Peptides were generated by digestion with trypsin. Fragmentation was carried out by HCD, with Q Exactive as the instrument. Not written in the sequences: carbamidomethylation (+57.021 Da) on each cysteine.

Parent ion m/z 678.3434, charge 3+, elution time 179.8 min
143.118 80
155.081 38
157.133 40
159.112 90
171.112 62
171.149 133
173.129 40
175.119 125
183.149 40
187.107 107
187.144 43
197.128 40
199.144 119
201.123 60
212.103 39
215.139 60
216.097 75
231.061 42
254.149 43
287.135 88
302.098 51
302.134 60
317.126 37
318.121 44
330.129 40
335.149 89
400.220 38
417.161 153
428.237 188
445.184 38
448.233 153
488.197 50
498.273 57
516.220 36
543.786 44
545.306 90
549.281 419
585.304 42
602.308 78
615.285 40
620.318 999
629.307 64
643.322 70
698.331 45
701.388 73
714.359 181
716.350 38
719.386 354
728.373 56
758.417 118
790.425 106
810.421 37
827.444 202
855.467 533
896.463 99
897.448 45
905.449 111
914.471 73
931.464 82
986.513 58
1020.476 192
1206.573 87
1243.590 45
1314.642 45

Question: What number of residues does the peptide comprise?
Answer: Number of residues: 19.

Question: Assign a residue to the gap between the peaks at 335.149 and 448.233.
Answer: Peak-to-peak difference 113.084; matches leucine or isoleucine (L/I), residue mass 113.084.

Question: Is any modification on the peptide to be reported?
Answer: No, nothing to report.

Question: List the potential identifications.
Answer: {"VVMGQQAISVDDAVATLCR": "confident"}

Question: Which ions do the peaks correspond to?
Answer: 620.318 (y5); 549.281 (y4); 719.386 (y6); 827.444 (b8); 1020.476 (y9); 714.359 (b7); 417.161 (int. SVDD); 448.233 (y3); 171.149 (a2); 175.119 (y1); 199.144 (b2); 905.449 (y8); 187.107 (int. SV); 790.425 (y7); 896.463 (b9-H2O); 159.112 (int. SV-CO); 335.149 (y2); 1206.573 (y11); 143.118 (int. AV-CO); 602.308 (y5-H2O); 914.471 (b9); 643.322 (b6); 171.112 (int. AV); 215.139 (int. TL); 302.134 (int. SVD); 201.123 (int. IS); 302.098 (int. DDA); 1243.590 (b12); 1314.642 (b13); 897.448 (b9-NH3); 318.121 (y2-NH3); 187.144 (int. TL-CO); 231.061 (int. DD); 330.129 (int. VDD); 197.128 (int. TL-H2O); 173.129 (int. IS-CO); 445.184 (int. MGQQ); 810.421 (b8-NH3); 317.126 (int. MGQ)
Probable second peptide in the scan: SQAIFGAAQGLMPGGVSSPVR [z=3] - 216.097 (b2); 287.135 (b3); 400.220 (b4); 545.306 (y5); 758.417 (y8); 855.467 (y9); 931.464 (b10); 986.513 (y10)